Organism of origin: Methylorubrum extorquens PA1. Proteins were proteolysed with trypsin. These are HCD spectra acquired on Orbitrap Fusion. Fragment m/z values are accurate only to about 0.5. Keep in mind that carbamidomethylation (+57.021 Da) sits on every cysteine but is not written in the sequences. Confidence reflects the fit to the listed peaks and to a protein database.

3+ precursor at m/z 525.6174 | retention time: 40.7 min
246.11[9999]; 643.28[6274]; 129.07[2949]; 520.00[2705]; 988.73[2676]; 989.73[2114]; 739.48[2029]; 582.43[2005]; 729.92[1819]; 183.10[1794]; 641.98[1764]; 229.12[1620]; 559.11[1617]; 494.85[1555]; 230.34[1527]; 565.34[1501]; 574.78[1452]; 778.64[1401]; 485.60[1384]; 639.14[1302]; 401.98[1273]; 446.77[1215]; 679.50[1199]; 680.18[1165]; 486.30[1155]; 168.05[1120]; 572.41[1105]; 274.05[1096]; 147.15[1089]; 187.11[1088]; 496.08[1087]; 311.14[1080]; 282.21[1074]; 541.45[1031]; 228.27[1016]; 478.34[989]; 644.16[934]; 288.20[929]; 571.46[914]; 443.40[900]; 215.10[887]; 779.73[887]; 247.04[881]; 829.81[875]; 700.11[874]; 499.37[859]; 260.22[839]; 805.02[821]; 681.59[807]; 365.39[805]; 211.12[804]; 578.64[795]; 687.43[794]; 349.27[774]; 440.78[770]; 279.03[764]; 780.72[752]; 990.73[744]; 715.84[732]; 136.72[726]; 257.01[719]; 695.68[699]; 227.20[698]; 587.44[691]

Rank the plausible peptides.
CIQGKPIVNSISMK (99%)

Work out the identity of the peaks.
[(246.11, "a2"), (520.00, "parent-H2O^3+"), (988.73, "y9"), (989.73, "y9 isotope"), (559.11, "y10^2+"), (494.85, "y9^2+"), (565.34, "y5"), (778.64, "y7"), (679.50, "y6"), (147.15, "y1"), (478.34, "y4"), (779.73, "y7 isotope"), (260.22, "y2-H2O"), (365.39, "y3"), (578.64, "y11-H2O^2+")]

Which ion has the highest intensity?
The signal at m/z 246.11 corresponds to a2, namely the first 2 residues (CI), charge 1+, minus CO.